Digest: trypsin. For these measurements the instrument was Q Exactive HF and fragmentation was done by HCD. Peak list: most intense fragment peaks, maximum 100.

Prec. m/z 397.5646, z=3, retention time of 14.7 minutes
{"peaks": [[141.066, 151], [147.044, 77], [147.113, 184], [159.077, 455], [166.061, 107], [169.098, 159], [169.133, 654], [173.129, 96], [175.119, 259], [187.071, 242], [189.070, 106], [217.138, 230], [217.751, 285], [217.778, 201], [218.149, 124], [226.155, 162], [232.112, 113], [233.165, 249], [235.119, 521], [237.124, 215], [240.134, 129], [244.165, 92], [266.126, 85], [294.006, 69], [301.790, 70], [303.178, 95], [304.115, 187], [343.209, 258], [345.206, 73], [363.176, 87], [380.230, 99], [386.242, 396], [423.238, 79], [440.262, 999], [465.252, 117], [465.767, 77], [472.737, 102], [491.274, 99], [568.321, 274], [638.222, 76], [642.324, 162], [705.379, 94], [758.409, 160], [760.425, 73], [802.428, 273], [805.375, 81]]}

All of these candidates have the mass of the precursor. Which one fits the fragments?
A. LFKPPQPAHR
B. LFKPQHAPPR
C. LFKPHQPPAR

C, that is, LFKPHQPPAR.

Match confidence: 0.99
Fragment annotation: 175.119 -> y1, 343.209 -> y3, 440.262 -> y4, 568.321 -> y5, 705.379 -> y6, 802.428 -> y7, 465.767 -> y8^2, 423.238 -> y4-NH3, 233.165 -> a2, 363.176 -> internal-PHQ, 491.274 -> internal-KPHQ